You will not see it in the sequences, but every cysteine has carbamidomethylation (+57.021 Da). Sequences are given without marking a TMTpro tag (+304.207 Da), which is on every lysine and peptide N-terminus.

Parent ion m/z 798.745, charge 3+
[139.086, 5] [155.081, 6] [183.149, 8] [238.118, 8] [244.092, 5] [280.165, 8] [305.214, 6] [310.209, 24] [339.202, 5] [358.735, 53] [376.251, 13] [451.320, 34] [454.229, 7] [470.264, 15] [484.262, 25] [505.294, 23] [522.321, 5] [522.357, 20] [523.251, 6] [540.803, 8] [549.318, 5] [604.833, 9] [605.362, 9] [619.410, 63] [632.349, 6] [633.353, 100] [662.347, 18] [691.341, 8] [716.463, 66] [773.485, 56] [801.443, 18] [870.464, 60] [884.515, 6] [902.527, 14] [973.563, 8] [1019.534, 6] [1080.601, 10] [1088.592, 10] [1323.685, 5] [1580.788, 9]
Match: AEQPAS[Phospho]PLQDAEGPPAK (confidence 0.99)
Monoisotopic mass: 2393.2125 Da; Matched intensity: 82%; Cleavages seen: 12 of 16; Organism: Homo sapiens
Interpreted peaks: [(451.320, "y1"), (522.357, "y2"), (619.410, "y3"), (310.209, "y3(2+)"), (716.463, "y4"), (358.735, "y4(2+)"), (773.485, "y5"), (902.527, "y6"), (973.563, "y7"), (1088.592, "y8"), (376.251, "b1"), (505.294, "b2"), (633.353, "b3"), (801.443, "b5"), (884.515, "y6-18"), (870.464, "b6-98"), (1080.601, "b8-98"), (1323.685, "b10-98"), (1580.788, "b13-98"), (605.362, "a3"), (155.081, "int(GP)"), (244.092, "int(QD)"), (339.202, "int(PLQ)"), (454.229, "int(PLQD)"), (305.214, "cleaved tag")]

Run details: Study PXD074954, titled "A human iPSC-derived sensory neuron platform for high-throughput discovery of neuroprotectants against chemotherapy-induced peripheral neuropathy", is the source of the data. Material from Homo sapiens was analysed. Sample details: run type: fraction series; extract: Fe-NTA phosphopeptide enrichment; fraction: 9. enzyme=trypsin. Measured on Orbitrap Ascend (HCD).